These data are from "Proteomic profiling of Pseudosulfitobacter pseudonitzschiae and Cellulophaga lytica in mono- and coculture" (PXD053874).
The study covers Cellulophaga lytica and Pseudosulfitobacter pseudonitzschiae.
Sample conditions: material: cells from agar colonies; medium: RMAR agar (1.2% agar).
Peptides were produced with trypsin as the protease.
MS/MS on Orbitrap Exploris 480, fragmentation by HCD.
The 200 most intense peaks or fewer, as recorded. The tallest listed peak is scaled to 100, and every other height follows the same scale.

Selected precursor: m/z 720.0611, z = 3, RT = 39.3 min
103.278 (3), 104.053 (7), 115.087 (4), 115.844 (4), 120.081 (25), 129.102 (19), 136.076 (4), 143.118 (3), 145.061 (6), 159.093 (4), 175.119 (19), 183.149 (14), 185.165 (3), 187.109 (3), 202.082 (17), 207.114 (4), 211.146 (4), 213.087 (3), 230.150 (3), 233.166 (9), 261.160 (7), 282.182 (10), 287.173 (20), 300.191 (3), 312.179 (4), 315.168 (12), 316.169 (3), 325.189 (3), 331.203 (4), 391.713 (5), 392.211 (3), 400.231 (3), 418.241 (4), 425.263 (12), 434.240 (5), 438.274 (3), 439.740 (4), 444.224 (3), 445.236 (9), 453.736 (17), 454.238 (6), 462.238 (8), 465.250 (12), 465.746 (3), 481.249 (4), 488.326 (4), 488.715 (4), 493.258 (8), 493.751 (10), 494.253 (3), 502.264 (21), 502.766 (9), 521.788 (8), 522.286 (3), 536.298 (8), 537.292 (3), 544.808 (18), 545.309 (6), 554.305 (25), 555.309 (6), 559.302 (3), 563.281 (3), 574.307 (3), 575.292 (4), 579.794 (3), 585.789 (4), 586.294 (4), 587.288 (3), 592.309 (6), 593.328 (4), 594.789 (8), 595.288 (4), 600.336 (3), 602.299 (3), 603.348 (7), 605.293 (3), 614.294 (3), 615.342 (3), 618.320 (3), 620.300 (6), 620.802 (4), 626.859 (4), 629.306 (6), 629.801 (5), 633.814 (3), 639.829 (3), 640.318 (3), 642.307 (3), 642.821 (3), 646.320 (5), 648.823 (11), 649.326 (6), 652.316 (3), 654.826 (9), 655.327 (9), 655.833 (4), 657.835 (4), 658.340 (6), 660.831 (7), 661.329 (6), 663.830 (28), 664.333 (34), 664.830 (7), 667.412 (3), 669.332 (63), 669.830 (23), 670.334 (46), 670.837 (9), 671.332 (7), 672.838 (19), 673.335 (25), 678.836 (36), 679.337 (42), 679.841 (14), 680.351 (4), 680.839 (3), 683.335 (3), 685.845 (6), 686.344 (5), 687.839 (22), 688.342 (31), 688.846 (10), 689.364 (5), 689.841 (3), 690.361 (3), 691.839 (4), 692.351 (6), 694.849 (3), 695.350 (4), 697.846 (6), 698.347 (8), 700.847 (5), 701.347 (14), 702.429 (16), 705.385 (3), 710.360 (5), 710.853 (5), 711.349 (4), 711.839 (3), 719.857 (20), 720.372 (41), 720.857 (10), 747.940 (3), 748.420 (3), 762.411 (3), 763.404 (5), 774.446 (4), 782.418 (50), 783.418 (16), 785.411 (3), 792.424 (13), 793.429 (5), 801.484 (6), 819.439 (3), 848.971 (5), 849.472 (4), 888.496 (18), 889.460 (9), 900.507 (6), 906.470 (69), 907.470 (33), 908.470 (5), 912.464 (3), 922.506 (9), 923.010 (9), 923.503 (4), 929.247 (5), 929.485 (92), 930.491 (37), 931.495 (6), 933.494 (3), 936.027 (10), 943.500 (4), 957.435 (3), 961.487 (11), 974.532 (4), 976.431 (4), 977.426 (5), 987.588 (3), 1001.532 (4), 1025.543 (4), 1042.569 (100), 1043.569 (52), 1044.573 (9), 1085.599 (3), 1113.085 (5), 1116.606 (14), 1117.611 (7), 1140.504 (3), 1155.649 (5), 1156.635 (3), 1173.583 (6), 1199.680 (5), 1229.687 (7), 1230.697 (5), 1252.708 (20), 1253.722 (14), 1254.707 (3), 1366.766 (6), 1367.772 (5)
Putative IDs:
1. SGGLFTTKNPILFIDEIHR | 0.99
Mods: none; Chemical formula: C99H156N26O28; Calculated monoisotopic mass: 2157.1582 Da; Mass error: +1.5 ppm; Bond coverage: 17 of 18; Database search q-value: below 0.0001; Source protein: Replication-associated recombination protein A (Celly_2132, F0REX8); Taxon: Cellulophaga lytica; Residues whose order the peaks leave open: S1-G2
Annotation:
- immonium F, 120.081
- b2, 145.061
- y1, 175.119
- internal PI-CO, 183.149
- b3, 202.082
- internal PI, 211.146
- internal TK, 230.150
- internal LF-CO, 233.166
- internal LF, 261.160
- a4, 287.173
- y2, 312.179
- b4, 315.168
- b4 iso1, 316.169
- internal NPI, 325.189
- y6^2, 391.713
- y6^2 iso1, 392.211
- y3, 425.263
- a5, 434.240
- internal NPIL, 438.274
- b5-H2O, 444.224
- b9^2, 453.736
- b9^2 iso1, 454.238
- b5, 462.238
- y7^2, 465.250
- b10-H2O^2, 493.258
- b10-NH3^2, 493.751
- b10-NH3^2 iso1, 494.253
- b10^2, 502.264
- b10^2 iso1, 502.766
- y8^2, 521.788
- y8^2 iso1, 522.286
- y4-H2O, 536.298
- y4, 554.305
- y4 iso1, 555.309
- b6, 563.281
- b12^2, 615.342
- y10^2, 626.859
- b7-H2O, 646.320
- b7, 664.333
- y5, 669.332
- y5 iso1, 670.334
- y5 iso2, 671.332
- y6, 782.418
- y6 iso1, 783.418
- b8, 792.424
- b8 iso1, 793.429
- y14^2, 848.971
- y14^2 iso1, 849.472
- b9, 906.470
- b9 iso1, 907.470
- b9 iso2, 908.470
- y7-NH3, 912.464
- y15^2, 922.506
- y15^2 iso1, 923.010
- y7, 929.485
- y7 iso1, 930.491
- y7 iso2, 931.495
- y8-NH3, 1025.543
- y8, 1042.569
- y8 iso1, 1043.569
- y8 iso2, 1044.573
- b11, 1116.606
- b11 iso1, 1117.611
- y9, 1155.649
- b12, 1229.687
- b12 iso1, 1230.697
- y10, 1252.708
- y10 iso1, 1253.722
- y11, 1366.766
- y11 iso1, 1367.772